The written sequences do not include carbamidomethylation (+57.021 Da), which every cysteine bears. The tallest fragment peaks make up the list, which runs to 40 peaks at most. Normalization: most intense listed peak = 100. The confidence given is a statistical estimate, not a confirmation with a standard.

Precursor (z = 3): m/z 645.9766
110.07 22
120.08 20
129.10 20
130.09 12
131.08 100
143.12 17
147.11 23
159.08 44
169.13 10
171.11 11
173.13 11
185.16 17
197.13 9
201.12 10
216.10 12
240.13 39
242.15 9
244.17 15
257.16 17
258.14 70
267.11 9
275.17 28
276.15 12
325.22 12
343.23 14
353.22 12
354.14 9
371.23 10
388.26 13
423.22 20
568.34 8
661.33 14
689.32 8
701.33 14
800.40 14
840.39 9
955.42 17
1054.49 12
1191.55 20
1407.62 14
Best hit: SAGSLISEHVN(deam)GCTVFEK - 0.99
Modifications: deamidation on N11
Elemental formula: C82H130N22O30S
Precursor error: +1.8 ppm
Share of listed intensity explained: 63%
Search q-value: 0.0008
Protein: Inositol-1-monophosphatase (LOC118264037, A0A2H1WRD3)
Protein positions: 17-34
Taxon: Spodoptera frugiperda
Residues whose order the peaks leave open: S1-A2, S4-I6, S7-E8, G12-V15
Explained peaks:
131.08	a2
258.14	y2-H2O
159.08	b2
147.11	y1
110.07	immonium H
1191.55	y10
129.10	y1-H2O
120.08	immonium F
423.22	y3
955.42	y8
1407.62	y12
276.15	y2
216.10	b3
1054.49	y9
130.09	y1-NH3
173.13	internal-SL-CO
201.12	internal-SL
371.23	internal-GSLI
354.14	internal-SEH
267.11	internal-EH
840.39	y7

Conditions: The study's record names Spodoptera frugiperda and Trichoplusia ni. Conditions of this sample: strain: Sf21; material: cells; extract: tryptic peptides, high pH reversed-phase prefractionated; method: MaxQuant Andromeda peak list, HCD FTMS. The protein sample was treated with trypsin for digestion. The peak lists were processed by MaxQuant, which moves fragments of known charge to their 1+ m/z.